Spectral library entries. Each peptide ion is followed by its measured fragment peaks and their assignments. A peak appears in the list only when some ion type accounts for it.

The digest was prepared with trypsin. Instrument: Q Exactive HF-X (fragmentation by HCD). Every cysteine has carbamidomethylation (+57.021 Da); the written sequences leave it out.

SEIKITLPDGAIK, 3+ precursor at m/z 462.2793
129.104 (48) (y1-H2O),
130.088 (12) (y1-NH3),
147.115 (37) (y1),
185.132 (5) (int. AI),
189.090 (30) (a2),
197.132 (4) (int. IT-H2O),
213.091 (7) (int. PD),
215.142 (7) (int. IT),
217.085 (35) (b2),
242.153 (4) (int. GAI),
242.190 (13) (y2-H2O),
244.096 (7) (int. DGA),
260.201 (11) (y2),
270.113 (9) (int. PDG),
300.675 (74) (y6++),
327.699 (5) (b6-H2O++),
330.170 (6) (b3),
341.150 (36) (int. PDGA),
343.239 (5) (int. KIT),
355.276 (4) (int. IKI),
388.261 (26) (y4),
454.235 (13) (int. PDGAI),
503.290 (27) (y5),
553.340 (7) (b5-H2O),
571.353 (12) (b5),
582.333 (4) (y6-H2O),
600.343 (100) (y6),
654.391 (21) (b6-H2O),
672.402 (34) (b6),
767.473 (5) (b7-H2O),
785.488 (6) (b7),
814.477 (7) (y8),
927.562 (8) (y9)
Estimated confidence: very strong, 99%

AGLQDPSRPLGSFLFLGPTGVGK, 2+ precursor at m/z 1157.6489
120.082 (4) (imm(F)),
129.104 (8) (y1-H2O),
147.114 (5) (y1),
186.126 (4) (y2-H2O),
204.137 (22) (y2),
238.122 (7) (int. GPT-H2O),
242.153 (6) (b3),
256.133 (7) (int. GPT),
303.207 (10) (y3),
313.155 (4) (int. GPTG),
355.201 (6) (int. PLGS),
360.229 (25) (y4),
412.225 (13) (int. PTGVG),
485.242 (8) (b5),
558.332 (33) (y6),
597.342 (5) (y7-H2O),
615.355 (69) (y7),
720.392 (9) (b14++),
728.439 (25) (y8),
793.929 (8) (b15++),
825.432 (13) (b8),
875.510 (16) (y9),
878.985 (5) (b17++),
915.530 (79) (y18++),
916.030 (100) (y18++ isotope),
988.588 (5) (y10),
1006.552 (5) (b20++),
1035.571 (6) (b10),
1056.081 (6) (b21++),
1148.651 (14) (p-H2O++),
1149.143 (24) (p-NH3++),
1161.611 (5) (b12-H2O),
1326.708 (4) (b13),
1439.783 (12) (b14),
1489.860 (7) (y15),
1586.848 (16) (b15),
1671.949 (7) (a16),
1699.944 (26) (b16),
1756.963 (14) (b17)
Estimated confidence: very strong, 99%

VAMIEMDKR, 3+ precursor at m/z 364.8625
104.055 (2) (imm(M)),
143.120 (100) (a2),
158.094 (2) (y1-NH3),
171.115 (18) (b2),
175.121 (26) (y1),
303.218 (6) (y2),
396.213 (2) (y6++),
461.733 (1) (y7++),
497.255 (1) (y8++),
549.287 (2) (y4),
678.333 (7) (y5),
791.419 (4) (y6)
Estimated confidence: very strong, 99%